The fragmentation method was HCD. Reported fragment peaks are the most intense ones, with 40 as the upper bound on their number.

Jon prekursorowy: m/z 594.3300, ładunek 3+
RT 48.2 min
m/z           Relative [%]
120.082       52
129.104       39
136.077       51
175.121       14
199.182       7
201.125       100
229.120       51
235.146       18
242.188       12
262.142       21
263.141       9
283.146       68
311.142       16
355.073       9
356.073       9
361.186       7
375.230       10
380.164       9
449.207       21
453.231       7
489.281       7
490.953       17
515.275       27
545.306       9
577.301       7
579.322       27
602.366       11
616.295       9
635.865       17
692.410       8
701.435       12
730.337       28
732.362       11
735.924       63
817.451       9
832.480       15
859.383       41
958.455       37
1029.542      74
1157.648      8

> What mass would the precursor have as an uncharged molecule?
Take the m/z, subtract 1.00728, multiply what remains by 3, and you get 1779.968 Da.

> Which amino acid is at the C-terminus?
Arginine (R).

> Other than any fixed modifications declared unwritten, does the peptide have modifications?
No, nothing to report.

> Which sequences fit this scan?
* FYSLIKPSINEKGER [very high, 99%]

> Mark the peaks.
120.08 is immonium F, 136.08 is immonium Y, 175.12 is y1, 201.13 is int SL, 242.19 is int IK, 283.15 is a2, 311.14 is b2, 361.19 is y3, 380.16 is b3-H2O, 489.28 is y4, 490.95 is y13+++, 515.28 is y9++, 545.31 is y14+++, 579.32 is y10++, 635.87 is y11++, 692.41 is y12++, 735.92 is y13++, 817.45 is y14++, 1029.54 is y9, 1157.65 is y10